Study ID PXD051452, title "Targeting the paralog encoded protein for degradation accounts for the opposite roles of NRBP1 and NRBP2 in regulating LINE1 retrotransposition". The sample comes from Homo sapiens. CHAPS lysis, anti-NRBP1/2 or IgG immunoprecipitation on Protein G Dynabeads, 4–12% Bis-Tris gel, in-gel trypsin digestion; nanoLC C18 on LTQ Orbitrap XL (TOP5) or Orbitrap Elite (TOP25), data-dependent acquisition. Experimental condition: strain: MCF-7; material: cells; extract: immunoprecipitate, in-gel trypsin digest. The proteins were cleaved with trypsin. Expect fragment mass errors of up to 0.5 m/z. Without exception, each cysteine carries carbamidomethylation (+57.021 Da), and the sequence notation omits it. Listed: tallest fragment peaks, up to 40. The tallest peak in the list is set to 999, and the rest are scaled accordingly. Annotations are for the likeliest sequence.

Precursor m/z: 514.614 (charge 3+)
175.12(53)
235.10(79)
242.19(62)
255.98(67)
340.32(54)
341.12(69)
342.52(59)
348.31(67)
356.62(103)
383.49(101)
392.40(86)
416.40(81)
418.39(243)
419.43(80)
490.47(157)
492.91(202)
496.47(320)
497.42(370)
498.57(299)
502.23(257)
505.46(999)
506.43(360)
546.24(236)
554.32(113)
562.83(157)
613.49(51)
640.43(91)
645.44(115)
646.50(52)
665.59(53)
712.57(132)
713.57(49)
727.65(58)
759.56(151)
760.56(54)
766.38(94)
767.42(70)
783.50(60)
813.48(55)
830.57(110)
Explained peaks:
b2 242.19
a3 342.52
b7-H2O 2+ 383.49
b7 2+ 392.40
y4 418.39
y4 M+1 419.43
b10 2+ 562.83
b5 613.49
y6 645.44
y6 M+1 646.50
b6 712.57
b6 M+1 713.57
y7 759.56
y7 M+1 760.56
b7 783.50
y8 830.57
Leading candidate: LKQNEVANVQPSSK
Match confidence: secure
Calculated monoisotopic mass: 1540.8209 Da | Matched intensity: 27% | Organism: Homo sapiens | Precursor neutral mass: 1540.820 Da | Order not fixed by the main ion series: L1-K2, Q3-E5, V9-Q10, P11-K14